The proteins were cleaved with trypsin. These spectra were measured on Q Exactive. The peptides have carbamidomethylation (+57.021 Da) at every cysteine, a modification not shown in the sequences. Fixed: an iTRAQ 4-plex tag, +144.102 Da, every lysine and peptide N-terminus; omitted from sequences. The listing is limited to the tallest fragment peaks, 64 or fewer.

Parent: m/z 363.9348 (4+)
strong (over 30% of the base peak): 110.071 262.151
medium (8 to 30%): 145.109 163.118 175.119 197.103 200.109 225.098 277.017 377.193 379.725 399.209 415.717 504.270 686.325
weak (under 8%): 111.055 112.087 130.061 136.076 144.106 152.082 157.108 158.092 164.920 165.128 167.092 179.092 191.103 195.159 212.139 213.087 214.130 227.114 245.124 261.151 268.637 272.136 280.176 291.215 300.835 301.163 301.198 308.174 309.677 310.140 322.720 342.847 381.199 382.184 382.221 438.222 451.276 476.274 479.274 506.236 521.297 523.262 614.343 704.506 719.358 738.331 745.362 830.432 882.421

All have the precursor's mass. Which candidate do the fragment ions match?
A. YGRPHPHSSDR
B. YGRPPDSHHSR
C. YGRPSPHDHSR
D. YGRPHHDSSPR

B
Match counts for b and y ions: 5 for A, 12 for B, 8 for C and 5 for D.

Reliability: 0.99
Peaks accounted for:
ion	m/z
H immonium	110.071
y2	262.151
y1	175.119
b6++	415.717
y3	399.209
y3++	200.109
b3-NH3	504.270
SH internal	225.098
whole tag	145.109
SH-CO internal	197.103
y1-NH3	158.092
Y immonium	136.076
R-NH3 immonium	112.087
y2-NH3	245.124
PPD internal	310.140
y3-H2O++	191.103
b6	830.432
y4++	268.637
y3-H2O	381.199
b3++	261.151
b1	308.174
b3	521.297
y3-NH3	382.184
y1-H2O	157.108
y6	738.331
b4-NH3++	301.163
b4++	309.677
a1	280.176
PD internal	213.087
GR internal	214.130